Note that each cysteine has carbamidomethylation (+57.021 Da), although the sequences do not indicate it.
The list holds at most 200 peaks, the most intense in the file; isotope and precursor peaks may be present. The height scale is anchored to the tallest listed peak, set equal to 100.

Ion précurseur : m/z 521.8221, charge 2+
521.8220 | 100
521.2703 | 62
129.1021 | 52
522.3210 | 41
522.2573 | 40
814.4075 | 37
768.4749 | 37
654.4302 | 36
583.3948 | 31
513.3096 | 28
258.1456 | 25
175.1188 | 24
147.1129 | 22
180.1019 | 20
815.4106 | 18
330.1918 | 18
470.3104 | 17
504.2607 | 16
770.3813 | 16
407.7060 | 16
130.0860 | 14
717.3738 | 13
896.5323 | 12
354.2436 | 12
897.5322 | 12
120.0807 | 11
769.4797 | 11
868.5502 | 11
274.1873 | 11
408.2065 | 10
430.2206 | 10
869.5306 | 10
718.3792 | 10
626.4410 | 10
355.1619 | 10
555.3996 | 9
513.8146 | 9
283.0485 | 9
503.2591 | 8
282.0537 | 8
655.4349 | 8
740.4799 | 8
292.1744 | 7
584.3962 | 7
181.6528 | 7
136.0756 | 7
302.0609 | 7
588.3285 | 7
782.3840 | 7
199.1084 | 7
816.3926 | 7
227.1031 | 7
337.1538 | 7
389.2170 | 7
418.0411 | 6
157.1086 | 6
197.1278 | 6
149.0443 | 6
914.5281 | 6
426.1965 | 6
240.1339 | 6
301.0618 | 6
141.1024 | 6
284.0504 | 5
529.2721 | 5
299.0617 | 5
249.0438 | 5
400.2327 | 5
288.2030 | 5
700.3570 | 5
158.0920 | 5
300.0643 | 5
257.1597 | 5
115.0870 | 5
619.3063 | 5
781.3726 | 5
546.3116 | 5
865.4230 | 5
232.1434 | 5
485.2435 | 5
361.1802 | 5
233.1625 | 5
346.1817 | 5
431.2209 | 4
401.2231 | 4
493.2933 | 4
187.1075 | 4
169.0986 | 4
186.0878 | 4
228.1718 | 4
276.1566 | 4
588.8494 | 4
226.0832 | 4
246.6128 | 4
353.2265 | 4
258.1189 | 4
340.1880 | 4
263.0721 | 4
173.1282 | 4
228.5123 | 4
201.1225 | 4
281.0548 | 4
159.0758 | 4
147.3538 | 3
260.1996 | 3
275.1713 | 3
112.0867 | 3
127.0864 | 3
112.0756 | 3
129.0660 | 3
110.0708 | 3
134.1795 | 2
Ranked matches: {"RVLTIANQK": 0.99}
Modifications: none; Calculated mass: 1041.6295 Da; Precursor error: +0.2 ppm; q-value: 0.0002; Protein's organism: Mycobacterium tuberculosis; Observed mass: 1041.630 Da
Fragment matches: 147.1129 [y1]; 275.1713 [y2]; 389.2170 [y3]; 470.3104 [b4]; 583.3948 [b5]; 654.4302 [b6]; 768.4749 [b7]; 896.5323 [b8]; 129.1021 [y1-18]; 130.0860 [y1-17]; 257.1597 [y2-18]; 258.1456 [y2-17]; 555.3996 [a5]; 740.4799 [a7]; 513.3096 [p-17^2]; 521.8220 [p^2]; 112.0867 [immonium R-17]; 513.8146 [p-17^2 M+1]; 522.3210 [p^2 M+1]; 584.3962 [b5 M+1]; 655.4349 [b6 M+1]; 769.4797 [b7 M+1]; 897.5322 [b8 M+1]

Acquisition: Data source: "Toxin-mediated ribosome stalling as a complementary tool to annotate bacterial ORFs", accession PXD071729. Sample organism: Mycobacterium tuberculosis H37Rv. Proteins were cut into peptides with trypsin. Instrument used: Orbitrap Eclipse.